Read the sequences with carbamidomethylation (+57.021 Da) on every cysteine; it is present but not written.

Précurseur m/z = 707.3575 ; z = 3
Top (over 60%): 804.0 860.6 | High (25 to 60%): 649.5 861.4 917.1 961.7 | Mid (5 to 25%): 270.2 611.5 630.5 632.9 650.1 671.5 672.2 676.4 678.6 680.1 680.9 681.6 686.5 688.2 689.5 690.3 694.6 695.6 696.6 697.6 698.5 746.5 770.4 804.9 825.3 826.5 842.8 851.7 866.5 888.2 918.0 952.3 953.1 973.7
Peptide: SSLLLDVKPWDDETDMKK (secure, 99%)
Chemical formula: C93H150N22O32S
Calculated mass: 2119.0507 Da
Precursor error: -0.0 ppm
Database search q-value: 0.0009
Observed mass: 2119.051 Da
Residues the ladder does not order: V7-K8, P9-D11, D12-K18
What each peak is: b3-H2O at 270.2, y10++ at 632.9, y16+++ at 649.5, b12-H2O++ at 676.4, y17+++ at 678.6, y12++ at 746.5, y13++ at 804.0, y14-H2O++ at 851.7, y14++ at 860.6, y7 at 866.5, y15++ at 917.1, y16++ at 973.7

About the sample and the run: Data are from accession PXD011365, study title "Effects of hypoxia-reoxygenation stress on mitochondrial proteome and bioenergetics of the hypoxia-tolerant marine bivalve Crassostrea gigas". The material is from Magallana gigas. Conditions of this sample: material: gill mitochondria; extract: phosphoprotein-enriched mitochondrial proteins. Digestion of the proteins employed trypsin. Fragment m/z values are accurate only to about 0.5.